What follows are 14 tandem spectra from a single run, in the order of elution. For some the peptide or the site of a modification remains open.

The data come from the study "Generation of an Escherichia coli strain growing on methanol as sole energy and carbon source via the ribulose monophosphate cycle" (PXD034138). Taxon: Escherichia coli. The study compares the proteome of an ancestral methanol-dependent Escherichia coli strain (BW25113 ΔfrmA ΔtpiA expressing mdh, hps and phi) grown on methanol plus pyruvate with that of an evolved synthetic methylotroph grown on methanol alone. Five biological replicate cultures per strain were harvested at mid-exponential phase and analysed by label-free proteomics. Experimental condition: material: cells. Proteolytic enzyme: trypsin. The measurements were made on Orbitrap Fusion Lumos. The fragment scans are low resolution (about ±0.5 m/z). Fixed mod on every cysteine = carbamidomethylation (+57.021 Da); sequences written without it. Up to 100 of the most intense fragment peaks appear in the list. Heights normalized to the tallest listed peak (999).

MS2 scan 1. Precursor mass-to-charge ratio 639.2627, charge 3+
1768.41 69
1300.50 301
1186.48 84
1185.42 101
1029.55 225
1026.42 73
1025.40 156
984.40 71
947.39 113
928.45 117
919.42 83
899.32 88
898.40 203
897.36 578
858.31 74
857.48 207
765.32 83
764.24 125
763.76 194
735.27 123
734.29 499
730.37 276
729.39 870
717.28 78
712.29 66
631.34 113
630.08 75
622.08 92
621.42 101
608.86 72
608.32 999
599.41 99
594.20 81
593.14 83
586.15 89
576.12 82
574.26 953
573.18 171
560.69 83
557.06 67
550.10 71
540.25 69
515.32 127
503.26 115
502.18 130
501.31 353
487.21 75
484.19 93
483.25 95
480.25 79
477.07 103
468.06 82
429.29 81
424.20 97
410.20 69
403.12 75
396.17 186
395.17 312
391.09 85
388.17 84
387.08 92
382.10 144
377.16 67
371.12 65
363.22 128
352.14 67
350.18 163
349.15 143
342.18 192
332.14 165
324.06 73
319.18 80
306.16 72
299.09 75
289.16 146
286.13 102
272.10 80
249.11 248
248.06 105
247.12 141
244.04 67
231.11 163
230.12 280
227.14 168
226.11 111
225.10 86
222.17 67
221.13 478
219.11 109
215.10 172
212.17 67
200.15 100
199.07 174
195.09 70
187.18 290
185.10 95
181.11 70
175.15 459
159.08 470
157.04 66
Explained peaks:
574.26	y5+
897.36	y7+
734.29	y6+
159.08	b2+
175.15	y1+
501.31	b9-H2O++
1300.50	y10+
230.12	b3+
898.40	y7+ 13C
763.76	y12++
332.14	y3-NH3+
1025.40	y8+
349.15	y3+
735.27	y6+ 13C
1185.42	y9+
1186.48	y9+ 13C
593.14	y9++
717.28	y6-NH3+
487.21	b5+
1026.42	y8+ 13C
212.17	b3-H2O+
157.04	y1-H2O+
Best match: TGACPEDCKYCPQSSR (confidence 99%)
PTMs: only the fixed ones; Monoisotopic mass: 1914.7659 Da; Matched intensity: 34%; Protein: Biotin synthase (bioB, Q8X825); Order not shown by the fragments: T1-G2, P12-Q13

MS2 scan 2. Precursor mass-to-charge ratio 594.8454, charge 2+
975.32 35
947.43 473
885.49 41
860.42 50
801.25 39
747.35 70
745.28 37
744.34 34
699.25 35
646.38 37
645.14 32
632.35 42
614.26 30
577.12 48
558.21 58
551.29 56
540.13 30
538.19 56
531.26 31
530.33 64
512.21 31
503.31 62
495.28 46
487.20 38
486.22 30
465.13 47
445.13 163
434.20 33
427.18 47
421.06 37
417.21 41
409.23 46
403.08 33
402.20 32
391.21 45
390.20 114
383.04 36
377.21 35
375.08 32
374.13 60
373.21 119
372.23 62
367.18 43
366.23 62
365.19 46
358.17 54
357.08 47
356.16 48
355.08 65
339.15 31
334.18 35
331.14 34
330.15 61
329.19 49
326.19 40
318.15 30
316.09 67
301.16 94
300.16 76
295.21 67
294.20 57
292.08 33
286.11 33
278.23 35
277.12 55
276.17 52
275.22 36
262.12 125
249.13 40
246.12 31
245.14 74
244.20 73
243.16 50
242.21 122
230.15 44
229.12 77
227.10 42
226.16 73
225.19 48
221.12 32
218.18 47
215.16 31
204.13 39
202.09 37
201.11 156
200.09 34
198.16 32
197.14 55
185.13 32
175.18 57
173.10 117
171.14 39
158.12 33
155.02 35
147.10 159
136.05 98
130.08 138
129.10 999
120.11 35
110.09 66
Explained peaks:
129.10	y1-H2O+
947.43	y8+
147.10	y1+
262.12	y2+
242.21	b2+
373.21	y3-NH3+
390.20	y3+
301.16	a3+
245.14	y2-NH3+
747.35	y6+
503.31	y4+
372.23	y3-H2O+
860.42	y7+
329.19	b3+
225.19	b2-NH3+
632.35	y5+
Best match: LKSLDEIKDK (confidence 99%)
PTMs: none; Monoisotopic mass: 1187.6762 Da; Matched intensity: 39%; Protein: Superoxide dismutase [Cu-Zn] (sodC, P0AGD2); Order not shown by the fragments: L1-K2

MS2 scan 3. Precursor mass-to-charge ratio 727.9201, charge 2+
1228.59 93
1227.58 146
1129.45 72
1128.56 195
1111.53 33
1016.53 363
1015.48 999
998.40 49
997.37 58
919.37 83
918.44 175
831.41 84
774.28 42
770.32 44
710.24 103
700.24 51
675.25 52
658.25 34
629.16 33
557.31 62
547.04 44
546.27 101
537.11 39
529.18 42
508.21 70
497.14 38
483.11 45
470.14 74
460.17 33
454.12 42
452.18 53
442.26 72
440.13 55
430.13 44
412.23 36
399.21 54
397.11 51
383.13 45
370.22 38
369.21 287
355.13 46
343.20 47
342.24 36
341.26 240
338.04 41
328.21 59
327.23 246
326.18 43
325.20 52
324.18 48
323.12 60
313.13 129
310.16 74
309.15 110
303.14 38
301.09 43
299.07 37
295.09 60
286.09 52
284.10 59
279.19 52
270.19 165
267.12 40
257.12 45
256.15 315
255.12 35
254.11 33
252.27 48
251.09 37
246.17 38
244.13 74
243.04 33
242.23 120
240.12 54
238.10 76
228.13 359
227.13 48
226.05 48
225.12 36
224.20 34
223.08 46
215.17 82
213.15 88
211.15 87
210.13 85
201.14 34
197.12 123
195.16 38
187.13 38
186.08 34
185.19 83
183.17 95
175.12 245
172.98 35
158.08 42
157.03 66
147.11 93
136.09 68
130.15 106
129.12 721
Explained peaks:
1015.48	y10+
1016.53	y10+ 13C
228.13	b2+
327.23	b3+
175.12	y1+
341.26	b7++
1128.56	y11+
918.44	y9+
1227.58	y12+
309.15	b3-H2O+
546.27	y5+
1228.59	y12+ 13C
211.15	b2-NH3+
210.13	b2-H2O+
831.41	y8+
919.37	y9+ 13C
1129.45	y11+ 13C
442.26	y4-NH3+
157.03	y1-H2O+
675.25	y6+
774.28	y7+
246.17	y2+
412.23	a4+
658.25	y6-NH3+
1111.53	y11-NH3+
Best match: VKVLPSGVESNVAR (confidence 99%)
PTMs: none; Monoisotopic mass: 1453.8253 Da; Matched intensity: 43%; Protein: Sulfate adenylyltransferase subunit 1 (cysN, Q8X7X7); Order not shown by the fragments: V1-K2, S10-V12

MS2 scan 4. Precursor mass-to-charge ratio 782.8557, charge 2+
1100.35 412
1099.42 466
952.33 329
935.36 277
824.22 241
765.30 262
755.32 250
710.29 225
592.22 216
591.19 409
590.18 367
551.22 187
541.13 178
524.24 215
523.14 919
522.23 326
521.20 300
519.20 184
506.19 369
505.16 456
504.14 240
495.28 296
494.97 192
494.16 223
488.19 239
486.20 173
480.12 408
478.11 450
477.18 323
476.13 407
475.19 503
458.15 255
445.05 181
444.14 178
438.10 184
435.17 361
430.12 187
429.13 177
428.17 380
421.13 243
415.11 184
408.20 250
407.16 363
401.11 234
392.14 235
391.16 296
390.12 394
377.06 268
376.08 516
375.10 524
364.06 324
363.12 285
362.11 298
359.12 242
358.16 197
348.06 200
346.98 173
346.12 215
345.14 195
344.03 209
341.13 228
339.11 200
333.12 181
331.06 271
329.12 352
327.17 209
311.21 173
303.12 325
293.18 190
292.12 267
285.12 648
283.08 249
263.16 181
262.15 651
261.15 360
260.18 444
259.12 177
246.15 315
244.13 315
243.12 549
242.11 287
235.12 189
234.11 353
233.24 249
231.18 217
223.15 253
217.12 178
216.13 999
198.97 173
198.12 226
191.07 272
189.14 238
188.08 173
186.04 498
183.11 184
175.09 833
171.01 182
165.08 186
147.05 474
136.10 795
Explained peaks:
216.13	b2+
175.09	y1+
136.10	Y immonium
285.12	b3-H2O+
1099.42	y9+
1100.35	y9+ 13C
480.12	y4+
952.33	y8+
303.12	b3+
246.15	y2+
935.36	y8-NH3+
824.22	y7+
198.12	b2-H2O+
710.29	y6+
438.10	a4+
188.08	a2+
Best match: TNSYFQNTEYAAR (confidence 99%)
PTMs: none; Monoisotopic mass: 1563.6954 Da; Matched intensity: 22%; Protein: Uncharacterized protein YejA (yejA, P33913); Order not shown by the fragments: T1-N2, T8-E9, Y10-A11

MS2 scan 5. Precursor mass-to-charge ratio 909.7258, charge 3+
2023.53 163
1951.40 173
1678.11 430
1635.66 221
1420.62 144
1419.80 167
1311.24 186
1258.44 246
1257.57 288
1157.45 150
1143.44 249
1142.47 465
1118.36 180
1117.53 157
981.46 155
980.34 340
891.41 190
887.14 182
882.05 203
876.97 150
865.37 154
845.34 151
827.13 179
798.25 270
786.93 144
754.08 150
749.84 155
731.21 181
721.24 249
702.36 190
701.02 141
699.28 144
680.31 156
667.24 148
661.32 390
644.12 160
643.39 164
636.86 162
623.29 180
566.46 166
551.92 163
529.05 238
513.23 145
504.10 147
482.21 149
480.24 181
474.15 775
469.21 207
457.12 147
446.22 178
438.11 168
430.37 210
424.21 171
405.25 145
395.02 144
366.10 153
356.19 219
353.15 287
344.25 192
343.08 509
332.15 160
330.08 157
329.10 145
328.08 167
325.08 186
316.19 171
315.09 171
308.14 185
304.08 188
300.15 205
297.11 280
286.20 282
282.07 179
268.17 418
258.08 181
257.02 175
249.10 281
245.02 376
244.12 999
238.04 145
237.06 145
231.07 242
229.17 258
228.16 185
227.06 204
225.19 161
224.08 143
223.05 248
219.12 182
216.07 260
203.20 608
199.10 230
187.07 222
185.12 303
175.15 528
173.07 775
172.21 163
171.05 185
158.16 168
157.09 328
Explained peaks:
244.12	b3+
474.15	b5+
173.07	b2+
175.15	y1+
343.08	b4+
1142.47	y10+
661.32	y6+
157.09	y1-H2O+
1257.57	y11+
798.25	y7+
216.07	a3+
1143.44	y10+ 13C
1258.44	y11+ 13C
325.08	b4-H2O+
446.22	a5+
315.09	a4+
Best match: DGAVMVMSYGNSEEDSQEHTGSQLR (confidence 90%)
PTMs: none; Monoisotopic mass: 2726.1548 Da; Matched intensity: 29%; Order not shown by the fragments: D1-G2, V6-E14, S16-E18, T20-L24

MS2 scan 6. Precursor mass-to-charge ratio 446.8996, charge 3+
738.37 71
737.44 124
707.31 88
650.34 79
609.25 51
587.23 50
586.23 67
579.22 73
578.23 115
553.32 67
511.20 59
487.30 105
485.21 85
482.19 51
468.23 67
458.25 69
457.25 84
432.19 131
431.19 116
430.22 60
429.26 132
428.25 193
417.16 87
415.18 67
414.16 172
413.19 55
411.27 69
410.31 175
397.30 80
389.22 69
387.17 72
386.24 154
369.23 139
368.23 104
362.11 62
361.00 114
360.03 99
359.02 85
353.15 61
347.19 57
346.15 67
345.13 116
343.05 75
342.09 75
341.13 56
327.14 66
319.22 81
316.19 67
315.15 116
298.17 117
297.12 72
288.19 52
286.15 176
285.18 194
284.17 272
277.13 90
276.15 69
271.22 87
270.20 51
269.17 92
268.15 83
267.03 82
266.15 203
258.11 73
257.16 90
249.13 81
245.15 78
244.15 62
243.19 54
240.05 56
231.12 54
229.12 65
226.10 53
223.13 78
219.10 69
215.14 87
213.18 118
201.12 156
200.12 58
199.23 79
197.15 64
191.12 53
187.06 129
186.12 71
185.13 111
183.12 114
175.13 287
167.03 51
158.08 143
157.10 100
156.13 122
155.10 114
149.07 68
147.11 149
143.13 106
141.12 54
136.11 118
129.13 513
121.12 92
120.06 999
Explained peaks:
120.06	F immonium
129.13	y1-H2O+
284.17	y2+
266.15	y2-H2O+
414.16	b4+
147.11	y1+
158.08	b3++
431.19	y3+
315.15	b3+
578.23	y4+
183.12	b2-NH3+
707.31	y5+
485.21	b5+
415.18	b4+ 13C
Best match: KADVAFEFFHK (confidence 99%)
PTMs: none; Monoisotopic mass: 1337.6768 Da; Matched intensity: 29%; Protein: Xylose isomerase (xylA, Q7A9X4); Order not shown by the fragments: K1-D3

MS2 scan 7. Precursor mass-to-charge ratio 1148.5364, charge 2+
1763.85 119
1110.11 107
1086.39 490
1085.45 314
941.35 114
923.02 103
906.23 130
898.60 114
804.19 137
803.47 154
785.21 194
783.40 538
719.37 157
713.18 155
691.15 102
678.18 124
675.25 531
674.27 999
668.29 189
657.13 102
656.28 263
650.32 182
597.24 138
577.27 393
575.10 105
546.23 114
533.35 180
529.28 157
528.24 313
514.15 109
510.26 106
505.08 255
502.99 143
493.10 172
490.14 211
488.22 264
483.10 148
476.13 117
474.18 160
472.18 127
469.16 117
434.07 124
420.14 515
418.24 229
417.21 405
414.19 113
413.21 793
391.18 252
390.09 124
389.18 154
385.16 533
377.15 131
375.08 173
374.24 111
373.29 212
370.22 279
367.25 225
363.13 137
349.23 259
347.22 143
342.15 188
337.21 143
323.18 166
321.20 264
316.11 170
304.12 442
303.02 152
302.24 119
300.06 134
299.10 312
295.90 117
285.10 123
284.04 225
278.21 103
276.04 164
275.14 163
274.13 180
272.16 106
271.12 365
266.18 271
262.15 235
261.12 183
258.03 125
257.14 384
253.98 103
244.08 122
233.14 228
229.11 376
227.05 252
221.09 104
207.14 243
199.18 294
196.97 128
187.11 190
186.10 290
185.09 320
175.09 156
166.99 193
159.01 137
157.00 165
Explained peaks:
674.27	y6+
675.25	y6+ 13C
420.14	b5+
1086.39	y10+
577.27	y5+
321.20	a4+
656.28	y6-H2O+
349.23	b4+
391.18	y3+
207.14	a2+
262.15	y2+
490.14	y4+
274.13	b3-H2O+
533.35	b6+
803.47	y7+
472.18	y4-H2O+
244.08	y2-H2O+
1763.85	y16+
657.13	y6-H2O+ 13C
Best match: AYGGALICDSTTPSVEPSVEDK (confidence 90%)
PTMs: only the fixed ones; Monoisotopic mass: 2295.0577 Da; Matched intensity: 26%; Protein: Putative aga operon transcriptional repressor (agaR, P0ACK4); Order not shown by the fragments: A1-G4, I7-T12, P13-V15, D21-K22

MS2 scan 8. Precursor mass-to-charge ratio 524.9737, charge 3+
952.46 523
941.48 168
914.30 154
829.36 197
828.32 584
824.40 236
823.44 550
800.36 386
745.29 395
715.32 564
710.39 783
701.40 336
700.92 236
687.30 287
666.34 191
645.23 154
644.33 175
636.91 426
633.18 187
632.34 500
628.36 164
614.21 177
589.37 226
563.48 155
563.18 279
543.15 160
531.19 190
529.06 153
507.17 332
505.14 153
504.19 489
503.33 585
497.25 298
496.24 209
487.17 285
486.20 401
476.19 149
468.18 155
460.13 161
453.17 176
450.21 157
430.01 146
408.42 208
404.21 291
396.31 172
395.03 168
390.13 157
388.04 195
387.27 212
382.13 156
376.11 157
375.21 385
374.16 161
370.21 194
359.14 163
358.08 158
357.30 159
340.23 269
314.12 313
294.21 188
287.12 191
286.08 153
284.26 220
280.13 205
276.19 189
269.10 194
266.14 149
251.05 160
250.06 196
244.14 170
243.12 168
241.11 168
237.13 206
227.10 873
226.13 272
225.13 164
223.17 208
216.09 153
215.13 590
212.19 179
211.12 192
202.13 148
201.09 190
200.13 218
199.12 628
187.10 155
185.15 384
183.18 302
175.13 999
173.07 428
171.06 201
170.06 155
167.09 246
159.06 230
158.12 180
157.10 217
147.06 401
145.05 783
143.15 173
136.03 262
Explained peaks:
145.05	a2+
503.33	y4+
828.32	b8+
715.32	b7+
632.34	y5+
173.07	b2+
147.06	y1+
745.29	y6+
701.40	y12++
404.21	y3+
829.36	b8+ 13C
633.18	y5+ 13C
644.33	b6+
941.48	b9+
430.01	y7++
Best match: TASLRDALLEVTRK (confidence 99%)
PTMs: none; Monoisotopic mass: 1571.8995 Da; Matched intensity: 21%; Protein: Arabinose 5-phosphate isomerase KdsD (kdsD, Q8X9J0); Order not shown by the fragments: T1-A2, S3-D6, T12-R13

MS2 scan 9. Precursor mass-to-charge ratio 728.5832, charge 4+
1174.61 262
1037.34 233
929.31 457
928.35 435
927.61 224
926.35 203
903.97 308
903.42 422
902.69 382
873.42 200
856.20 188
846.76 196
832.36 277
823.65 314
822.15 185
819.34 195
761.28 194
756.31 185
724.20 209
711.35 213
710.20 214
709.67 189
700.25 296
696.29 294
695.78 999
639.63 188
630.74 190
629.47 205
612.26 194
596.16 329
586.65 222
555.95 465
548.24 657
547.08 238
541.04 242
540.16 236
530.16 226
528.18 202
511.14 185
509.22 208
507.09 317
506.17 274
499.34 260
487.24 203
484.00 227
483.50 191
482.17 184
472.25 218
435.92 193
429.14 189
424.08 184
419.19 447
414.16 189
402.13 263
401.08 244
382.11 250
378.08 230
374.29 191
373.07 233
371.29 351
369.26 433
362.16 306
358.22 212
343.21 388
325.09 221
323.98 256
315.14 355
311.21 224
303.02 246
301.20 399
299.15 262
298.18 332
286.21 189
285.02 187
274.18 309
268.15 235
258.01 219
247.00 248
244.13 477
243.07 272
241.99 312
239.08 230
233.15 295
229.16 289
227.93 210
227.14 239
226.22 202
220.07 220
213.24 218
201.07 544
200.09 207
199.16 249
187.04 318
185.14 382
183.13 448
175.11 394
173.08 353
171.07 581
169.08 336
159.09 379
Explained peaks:
695.78	b12++
548.24	y5+
201.07	b2+
183.13	b2-H2O+
419.19	y4+
902.69	b15++
159.09	W immonium
173.08	a2+
362.16	y3+
832.36	y8+
402.13	y4-NH3+
1174.61	b10+
1037.34	b9+
724.20	precursor-H2O++++
761.28	y7+ or y13++
Best match: ISGEEDRYSHTDLWDFQANVEGSQK (confidence 99%)
PTMs: none; Monoisotopic mass: 2910.3056 Da; Matched intensity: 21%; Protein: Iron uptake system component EfeO (efeO, Q8XAS6); Order not shown by the fragments: I1-S2, G3-S9, T11-D12, L13-D15, F16-Q17, A18-V20, S23-K25

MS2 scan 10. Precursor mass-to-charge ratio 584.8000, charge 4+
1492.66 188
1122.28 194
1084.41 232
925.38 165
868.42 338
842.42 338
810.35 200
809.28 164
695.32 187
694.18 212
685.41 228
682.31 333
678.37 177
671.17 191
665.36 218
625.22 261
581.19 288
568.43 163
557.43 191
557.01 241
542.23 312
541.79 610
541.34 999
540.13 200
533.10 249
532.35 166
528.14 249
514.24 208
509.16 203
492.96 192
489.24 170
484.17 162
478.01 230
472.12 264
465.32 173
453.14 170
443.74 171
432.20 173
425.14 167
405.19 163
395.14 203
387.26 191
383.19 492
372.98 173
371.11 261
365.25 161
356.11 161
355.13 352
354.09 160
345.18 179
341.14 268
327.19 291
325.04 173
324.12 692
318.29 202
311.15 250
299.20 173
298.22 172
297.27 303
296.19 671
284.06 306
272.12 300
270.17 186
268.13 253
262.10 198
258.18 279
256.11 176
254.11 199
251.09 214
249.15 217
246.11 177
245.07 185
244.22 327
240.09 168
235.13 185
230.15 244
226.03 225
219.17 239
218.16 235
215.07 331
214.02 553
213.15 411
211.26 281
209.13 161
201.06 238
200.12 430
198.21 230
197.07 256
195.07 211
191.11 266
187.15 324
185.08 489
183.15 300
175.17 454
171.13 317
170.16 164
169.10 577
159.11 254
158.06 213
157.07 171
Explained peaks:
541.34	y4+
324.12	b2+
296.19	a2+
541.79	y10++
175.17	y1+
272.12	y2+
159.11	W immonium
158.06	y1-NH3+
395.14	b3+
254.11	y2-H2O+
492.96	y9++
157.07	y1-H2O+
Best match: HWAFEPDKEDPVSSLGIRPR (confidence 99%)
PTMs: none; Monoisotopic mass: 2335.1709 Da; Matched intensity: 19%; Protein: Regulator of sigma E protease (rseP, P0AEH2); Order not shown by the fragments: H1-W2, F4-D10, V12-G16, I17-R18

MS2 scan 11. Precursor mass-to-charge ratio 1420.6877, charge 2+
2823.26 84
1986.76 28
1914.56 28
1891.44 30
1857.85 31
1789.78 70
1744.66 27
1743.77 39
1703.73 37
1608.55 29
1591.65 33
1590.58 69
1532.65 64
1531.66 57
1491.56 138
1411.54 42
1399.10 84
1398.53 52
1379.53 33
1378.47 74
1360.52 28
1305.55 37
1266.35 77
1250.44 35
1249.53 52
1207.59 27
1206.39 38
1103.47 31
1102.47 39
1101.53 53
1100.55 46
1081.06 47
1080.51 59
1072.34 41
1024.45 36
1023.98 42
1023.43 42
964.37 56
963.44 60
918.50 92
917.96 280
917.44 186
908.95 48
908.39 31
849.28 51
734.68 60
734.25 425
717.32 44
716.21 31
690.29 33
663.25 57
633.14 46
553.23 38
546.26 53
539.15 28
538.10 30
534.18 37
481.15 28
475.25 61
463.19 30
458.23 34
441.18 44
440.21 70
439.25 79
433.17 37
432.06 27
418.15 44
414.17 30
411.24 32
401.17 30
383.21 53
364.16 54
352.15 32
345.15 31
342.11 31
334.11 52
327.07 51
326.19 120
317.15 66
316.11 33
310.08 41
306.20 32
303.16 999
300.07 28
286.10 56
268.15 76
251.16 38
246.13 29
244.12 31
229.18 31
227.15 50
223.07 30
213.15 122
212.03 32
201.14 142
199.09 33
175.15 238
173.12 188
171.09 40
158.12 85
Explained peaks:
303.16	y3+
734.25	y8+
917.96	y17++
175.15	y1+
173.12	a2+
201.14	b2+
1491.56	y14-NH3+
158.12	y1-NH3+
475.25	y5+
963.44	y10+
1080.51	y20++
663.25	b6-H2O+
286.10	y3-NH3+
364.16	b3+
1101.53	y11-H2O+
546.26	y6+
1249.53	y12-NH3+
849.28	y9+
418.15	y4+
717.32	y8-NH3+
433.17	b4-H2O+
534.18	b5-H2O+
1250.44	y12-NH3+ 13C
458.23	y5-NH3+
229.18	y2-NH3+
401.17	y4-NH3+
246.13	y2+
Best match: TVYSTENPDLLVLEFRNDTSAGDGAR (confidence 99%)
PTMs: none; Monoisotopic mass: 2839.3624 Da; Matched intensity: 49%; Protein: Phosphoribosylaminoimidazole-succinocarboxamide synthase (purC, P0A7D9); Order not shown by the fragments: T1-V2, S4-E6, N7-D9, L10-R16, T19-S20

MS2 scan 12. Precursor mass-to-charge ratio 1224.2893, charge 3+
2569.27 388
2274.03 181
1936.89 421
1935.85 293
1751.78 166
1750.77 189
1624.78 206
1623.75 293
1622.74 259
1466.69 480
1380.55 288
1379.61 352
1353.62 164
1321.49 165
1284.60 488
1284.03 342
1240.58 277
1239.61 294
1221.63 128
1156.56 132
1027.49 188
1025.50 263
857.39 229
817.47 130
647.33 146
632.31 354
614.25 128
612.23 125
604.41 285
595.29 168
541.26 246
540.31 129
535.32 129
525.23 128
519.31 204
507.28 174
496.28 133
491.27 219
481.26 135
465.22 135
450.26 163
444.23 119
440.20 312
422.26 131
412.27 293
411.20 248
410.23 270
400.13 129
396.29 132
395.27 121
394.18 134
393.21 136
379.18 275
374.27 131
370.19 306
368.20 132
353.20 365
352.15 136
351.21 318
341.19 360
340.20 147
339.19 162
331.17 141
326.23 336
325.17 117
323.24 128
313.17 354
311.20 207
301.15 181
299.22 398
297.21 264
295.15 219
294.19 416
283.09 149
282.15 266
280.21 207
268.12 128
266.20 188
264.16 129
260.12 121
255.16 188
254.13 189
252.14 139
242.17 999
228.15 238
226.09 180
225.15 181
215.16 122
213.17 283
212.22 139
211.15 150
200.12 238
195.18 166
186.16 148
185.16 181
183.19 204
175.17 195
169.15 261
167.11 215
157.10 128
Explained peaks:
1466.69	y31++
341.19	y6++
370.19	b7++
1623.75	b35++
213.17	y3++
1025.50	y21++
1622.74	b17+
175.17	y1+
540.31	y10++
157.10	y1-H2O+
Best match: IIQVDGLNRGGAAGDANTGNVGGGNLAEQALSAALSYR (confidence 40%) or none of these (confidence 60%)

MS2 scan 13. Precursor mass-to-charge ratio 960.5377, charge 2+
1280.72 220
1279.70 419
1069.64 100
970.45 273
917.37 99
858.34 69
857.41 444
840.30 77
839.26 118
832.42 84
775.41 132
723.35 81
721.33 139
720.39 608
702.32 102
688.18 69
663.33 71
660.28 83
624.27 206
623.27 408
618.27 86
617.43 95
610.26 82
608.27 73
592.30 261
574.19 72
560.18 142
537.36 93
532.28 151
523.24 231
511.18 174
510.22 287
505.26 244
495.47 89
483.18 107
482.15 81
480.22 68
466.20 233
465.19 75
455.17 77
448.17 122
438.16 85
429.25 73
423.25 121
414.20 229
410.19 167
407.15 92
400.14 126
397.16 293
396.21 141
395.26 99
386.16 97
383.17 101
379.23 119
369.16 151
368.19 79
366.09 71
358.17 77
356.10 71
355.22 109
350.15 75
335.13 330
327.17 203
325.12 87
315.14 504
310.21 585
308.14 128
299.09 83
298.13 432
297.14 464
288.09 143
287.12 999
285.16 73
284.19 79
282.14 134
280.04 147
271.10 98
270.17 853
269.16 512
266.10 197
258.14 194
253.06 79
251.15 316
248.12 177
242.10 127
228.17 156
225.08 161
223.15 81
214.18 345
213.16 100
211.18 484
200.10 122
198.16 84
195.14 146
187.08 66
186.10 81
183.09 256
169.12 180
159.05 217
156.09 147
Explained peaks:
287.12	a2+
720.39	y8+
315.14	b2+
297.14	b2-H2O+
857.41	y9+
1279.70	y13+
623.27	b5-H2O+
335.13	y3+
397.16	b3-NH3+
510.22	b4-H2O+
970.45	y10+
592.30	y6+
505.26	y5+
414.20	b3+
1280.72	y13+ 13C
159.05	W immonium
248.12	y2+
396.21	b3-H2O+
448.17	y4+
702.32	y8-H2O+
1069.64	y11+
386.16	a3+
429.25	y9++
574.19	y6-H2O+
663.33	y7+
858.34	y9+ 13C
Best match: QWVNLPLVLHGASGLSTK (confidence 99%)
PTMs: none; Monoisotopic mass: 1919.0629 Da; Matched intensity: 39%; Protein: D-tagatose-1,6-bisphosphate aldolase subunit GatY (gatY, Q8X4R2); Order not shown by the fragments: Q1-W2, N4-L5, P6-L7, T17-K18

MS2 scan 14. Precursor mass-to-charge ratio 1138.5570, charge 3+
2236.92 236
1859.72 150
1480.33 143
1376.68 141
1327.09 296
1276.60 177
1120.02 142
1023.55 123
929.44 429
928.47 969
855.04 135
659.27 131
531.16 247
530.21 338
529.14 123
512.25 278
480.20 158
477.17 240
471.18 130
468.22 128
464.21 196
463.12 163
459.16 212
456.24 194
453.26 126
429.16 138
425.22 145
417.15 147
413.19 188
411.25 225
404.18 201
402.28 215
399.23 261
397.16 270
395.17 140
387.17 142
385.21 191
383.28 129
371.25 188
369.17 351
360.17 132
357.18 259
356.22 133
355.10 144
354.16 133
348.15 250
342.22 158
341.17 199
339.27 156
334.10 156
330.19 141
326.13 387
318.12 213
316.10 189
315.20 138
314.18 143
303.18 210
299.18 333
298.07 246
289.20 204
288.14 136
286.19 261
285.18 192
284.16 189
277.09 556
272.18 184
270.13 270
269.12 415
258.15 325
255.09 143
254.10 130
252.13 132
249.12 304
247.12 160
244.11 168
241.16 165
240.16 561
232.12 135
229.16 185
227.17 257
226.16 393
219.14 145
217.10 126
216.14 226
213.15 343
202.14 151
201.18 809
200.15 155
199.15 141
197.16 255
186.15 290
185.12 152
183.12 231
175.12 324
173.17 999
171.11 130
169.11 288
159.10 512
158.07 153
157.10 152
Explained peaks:
173.17	a2+
928.47	y9+
201.18	b2+
159.10	W immonium
929.44	y9+ 13C
530.21	y5+
175.12	y1+
1327.09	y26++
512.25	y5-H2O+
348.15	b3+
477.17	b4+
2236.92	y22+
183.12	b2-H2O+
402.28	y4+
459.16	b4-H2O+
289.20	y3+
385.21	y4-NH3+
272.18	y3-NH3+
1276.60	y25++
158.07	y1-NH3+
157.10	y1-H2O+
330.19	b3-H2O+ or y6++
232.12	y2+
659.27	y6+
Best match: TVFEWVTNSLGSQGTVCAGGRYDGLVEQLGGR (confidence 90%)
PTMs: only the fixed ones; Monoisotopic mass: 3412.6470 Da; Matched intensity: 34%; Protein: Histidine--tRNA ligase (hisS, P60908); Order not shown by the fragments: T1-V2, W5-V6, N8-L10, G11-D23, G24-V26